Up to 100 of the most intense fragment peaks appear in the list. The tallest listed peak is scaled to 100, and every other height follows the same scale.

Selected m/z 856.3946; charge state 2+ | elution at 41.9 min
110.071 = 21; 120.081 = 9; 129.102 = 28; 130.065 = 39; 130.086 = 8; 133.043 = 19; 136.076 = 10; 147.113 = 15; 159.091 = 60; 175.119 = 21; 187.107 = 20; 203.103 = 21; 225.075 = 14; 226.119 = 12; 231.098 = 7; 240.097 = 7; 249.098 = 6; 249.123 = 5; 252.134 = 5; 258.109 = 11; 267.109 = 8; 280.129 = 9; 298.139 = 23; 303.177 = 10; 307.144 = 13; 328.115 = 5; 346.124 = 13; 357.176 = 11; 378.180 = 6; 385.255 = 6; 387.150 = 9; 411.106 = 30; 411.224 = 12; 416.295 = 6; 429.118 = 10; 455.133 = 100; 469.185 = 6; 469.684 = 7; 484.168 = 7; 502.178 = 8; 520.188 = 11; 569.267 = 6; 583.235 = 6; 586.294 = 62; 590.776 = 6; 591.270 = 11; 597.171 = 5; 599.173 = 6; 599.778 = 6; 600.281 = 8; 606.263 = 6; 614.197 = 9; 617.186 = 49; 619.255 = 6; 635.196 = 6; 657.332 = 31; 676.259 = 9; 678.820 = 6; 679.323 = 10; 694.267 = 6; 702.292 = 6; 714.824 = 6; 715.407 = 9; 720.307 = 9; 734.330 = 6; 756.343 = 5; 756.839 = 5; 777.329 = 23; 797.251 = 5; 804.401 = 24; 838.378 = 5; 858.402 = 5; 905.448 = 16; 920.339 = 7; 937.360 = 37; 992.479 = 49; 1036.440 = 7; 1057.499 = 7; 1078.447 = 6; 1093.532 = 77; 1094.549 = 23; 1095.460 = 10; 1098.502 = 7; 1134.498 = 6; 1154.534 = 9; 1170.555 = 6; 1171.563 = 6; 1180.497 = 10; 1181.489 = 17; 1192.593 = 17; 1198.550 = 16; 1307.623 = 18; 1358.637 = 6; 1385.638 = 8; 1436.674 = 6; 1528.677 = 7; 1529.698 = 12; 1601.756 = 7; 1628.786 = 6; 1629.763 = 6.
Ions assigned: 120.08: immonium F; 175.12: y(1); 226.12: int(APG); 258.11: b(3)-H2O; 303.18: y(2); 328.12: int(TED-H2O); 346.12: int(TED); 387.15: b(4)-H2O; 502.18: b(5)-H2O; 520.19: b(5); 569.27: y(5)-NH3; 586.29: y(5); 619.26: b(6); 657.33: y(6); 702.29: b(7)-H2O; 720.31: b(7); 804.40: y(7); 905.45: y(8); 992.48: y(9); 1093.53: y(10); 1192.59: y(11); 1307.62: y(12); 1436.67: y(13)
Top candidate: SSTEDVTSTFAPGEQR
Posterior probability: 99%
PTMs: none
Formula: C70H110N20O30
Monoisotopic mass: 1710.7697 Da
Backbone bonds with an ion: 11 of 15
Stretches of unproven order: S1-T3, P12-E14

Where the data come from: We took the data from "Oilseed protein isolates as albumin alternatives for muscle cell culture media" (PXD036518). Conditions of this sample: organism: Brassica napus; material: rapeseed protein isolate; extract: alkaline extraction, acid precipitation, soluble at pH 7.2, ultrafiltration 3 kDa. The digestion used trypsin. Spectra from Orbitrap Exploris 480, fragmentation method HCD.